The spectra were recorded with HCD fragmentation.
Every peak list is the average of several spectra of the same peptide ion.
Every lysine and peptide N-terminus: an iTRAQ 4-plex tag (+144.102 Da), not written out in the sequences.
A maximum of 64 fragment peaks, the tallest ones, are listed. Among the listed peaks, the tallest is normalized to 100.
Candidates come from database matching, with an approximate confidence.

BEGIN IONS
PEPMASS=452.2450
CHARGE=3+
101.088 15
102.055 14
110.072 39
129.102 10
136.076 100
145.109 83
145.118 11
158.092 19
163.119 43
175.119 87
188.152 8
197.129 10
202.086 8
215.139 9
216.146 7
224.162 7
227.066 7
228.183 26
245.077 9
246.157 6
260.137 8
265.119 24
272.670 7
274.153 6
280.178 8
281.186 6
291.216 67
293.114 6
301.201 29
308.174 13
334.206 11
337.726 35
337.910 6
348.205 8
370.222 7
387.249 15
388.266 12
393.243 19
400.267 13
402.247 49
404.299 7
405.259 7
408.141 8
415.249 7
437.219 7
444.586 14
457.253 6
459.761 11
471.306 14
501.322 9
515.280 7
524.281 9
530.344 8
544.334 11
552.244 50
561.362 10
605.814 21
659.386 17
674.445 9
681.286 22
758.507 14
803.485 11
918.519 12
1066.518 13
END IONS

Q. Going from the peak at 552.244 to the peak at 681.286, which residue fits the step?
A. Difference 129.042, in line with glutamate (E) (residue mass 129.043).

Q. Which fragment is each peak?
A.
mz,ion
102.055,E immonium
136.076,Y immonium
145.109,cleaved tag
158.092,y1-NH3
175.119,y1
224.162,y2^2+
227.066,internal-ED-H2O
245.077,internal-ED
272.670,y3-NH3^2+
280.178,a1
281.186,y3^2+
308.174,b1
337.726,y4^2+
387.249,internal-NK
393.243,y5-H2O^2+
402.247,y5^2+
437.219,b2
459.761,y6^2+
515.280,y7-H2O^2+
524.281,y7^2+
544.334,y3-NH3
552.244,b3
561.362,y3
674.445,y4
681.286,b4
803.485,y5
918.519,y6

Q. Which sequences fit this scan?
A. YEDEINKR - high

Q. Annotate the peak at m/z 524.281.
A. m/z 524.281 = y7^2+; the last 7 residues (EDEINKR), charge 2+.

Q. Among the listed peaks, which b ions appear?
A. b1, b2, b3 and b4.

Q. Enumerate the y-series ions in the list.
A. y1, y2, y3, y4, y5, y6 and y7.